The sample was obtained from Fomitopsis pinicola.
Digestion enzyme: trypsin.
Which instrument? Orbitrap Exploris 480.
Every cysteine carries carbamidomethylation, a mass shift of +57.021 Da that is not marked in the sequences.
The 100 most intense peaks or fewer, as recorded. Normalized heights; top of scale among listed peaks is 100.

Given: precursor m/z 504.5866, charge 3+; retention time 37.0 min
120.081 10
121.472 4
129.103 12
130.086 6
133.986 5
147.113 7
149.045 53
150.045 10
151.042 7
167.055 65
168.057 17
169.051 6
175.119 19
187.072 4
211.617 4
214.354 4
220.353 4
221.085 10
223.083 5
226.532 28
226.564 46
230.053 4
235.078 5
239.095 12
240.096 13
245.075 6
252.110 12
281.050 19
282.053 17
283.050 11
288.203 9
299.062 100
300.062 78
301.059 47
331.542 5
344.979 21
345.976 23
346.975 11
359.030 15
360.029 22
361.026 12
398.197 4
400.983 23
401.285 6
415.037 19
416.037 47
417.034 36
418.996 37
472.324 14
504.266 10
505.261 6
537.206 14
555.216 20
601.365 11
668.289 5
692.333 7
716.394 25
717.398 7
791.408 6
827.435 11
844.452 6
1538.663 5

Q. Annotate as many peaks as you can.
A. 175.119 y1 +R; 288.203 y2 +L; 401.285 y3 +L; 472.324 y4 +A; 601.365 y5 +E; 716.394 y6 +D; 844.452 y7 +Q; 252.110 b2 +NH; 555.216 b5 +SDT; 827.435 y7-17; 537.206 b5-18; 717.398 y6 13C

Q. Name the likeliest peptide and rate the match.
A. {"NHSDTLQDEALLR": "almost certain"}